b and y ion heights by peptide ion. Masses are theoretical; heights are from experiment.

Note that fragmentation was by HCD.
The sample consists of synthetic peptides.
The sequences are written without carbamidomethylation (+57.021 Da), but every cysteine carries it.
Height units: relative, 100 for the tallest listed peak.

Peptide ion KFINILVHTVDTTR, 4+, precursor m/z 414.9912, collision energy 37
175.119	29	y1
276.167	19	y2
276.171	19	b2
377.214	59	y3
389.255	19	b3
415.212	42	y7++
464.746	6	y8++
492.241	26	y4
503.298	18	b4
521.288	2	y9++
591.310	40	y5
616.382	11	b5
692.357	100	y6
829.416	19	y7
928.485	1	y8

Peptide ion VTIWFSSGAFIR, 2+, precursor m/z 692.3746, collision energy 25
175.119	5	y1
201.123	21	b2
288.203	3	y2
314.207	5	b3
435.271	3	y3
500.287	18	b4
506.309	3	y4
535.775	11	y9++
563.330	16	y5
592.317	17	y10++
647.355	4	b5
650.362	26	y6
737.394	75	y7
884.462	100	y8
1070.542	85	y9
1183.626	15	y10

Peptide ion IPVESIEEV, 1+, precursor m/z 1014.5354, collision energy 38
118.086	11	y1
211.144	100	b2
247.129	5	y2
310.213	31	b3
439.255	62	b4
526.287	43	b5